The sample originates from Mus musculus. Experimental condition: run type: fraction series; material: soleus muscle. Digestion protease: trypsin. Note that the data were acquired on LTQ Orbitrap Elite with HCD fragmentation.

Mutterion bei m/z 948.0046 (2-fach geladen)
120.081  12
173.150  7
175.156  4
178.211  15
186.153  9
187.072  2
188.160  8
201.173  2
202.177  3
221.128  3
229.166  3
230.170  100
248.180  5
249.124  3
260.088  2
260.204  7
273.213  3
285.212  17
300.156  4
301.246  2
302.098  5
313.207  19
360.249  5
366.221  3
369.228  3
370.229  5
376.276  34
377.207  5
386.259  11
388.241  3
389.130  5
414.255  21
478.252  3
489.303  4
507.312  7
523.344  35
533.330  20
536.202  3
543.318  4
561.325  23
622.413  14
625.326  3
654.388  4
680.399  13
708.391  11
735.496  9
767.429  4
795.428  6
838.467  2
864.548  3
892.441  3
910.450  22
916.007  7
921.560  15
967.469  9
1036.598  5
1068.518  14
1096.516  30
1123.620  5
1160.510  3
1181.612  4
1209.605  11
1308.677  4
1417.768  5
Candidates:
1. (tmt)-M(ox)TFFSDGELVFK(tmt) (0.99)
Modified residues: a TMT 6/10/11-plex tag on the N-terminus, oxidation on M1 and a TMT 6/10/11-plex tag on K12 | Molecular formula: C83[13C]8H137N15[15N]2O24S | Calculated mass: 1893.9952 Da | Matched intensity: 65% | Bonds covered: 11 of 11 | From protein: Sarcalumenin (Srl, Q7TQ48) | Measured neutral mass: 1893.995 Da
Explained peaks: 120.081 -> Imm-F | 230.170 -> intact tag | 260.088 -> SDG internal | 300.156 -> GEL internal | 302.098 -> DGE internal | 376.276 -> y1 | 377.207 -> b1 | 389.130 -> SDGE internal | 414.255 -> b2-CH4SO | 478.252 -> b2 | 523.344 -> y2 | 561.325 -> b3-CH4SO | 622.413 -> y3 | 625.326 -> b3 | 708.391 -> b4-CH4SO | 735.496 -> y4 | 795.428 -> b5-CH4SO | 864.548 -> y5 | 910.450 -> b6-CH4SO | 916.007 -> p-CH4SO++ | 921.560 -> y6 | 967.469 -> b7-CH4SO | 1036.598 -> y7 | 1096.516 -> b8-CH4SO | 1123.620 -> y8 | 1160.510 -> b8 | 1209.605 -> b9-CH4SO | 1308.677 -> b10-CH4SO | 1417.768 -> y10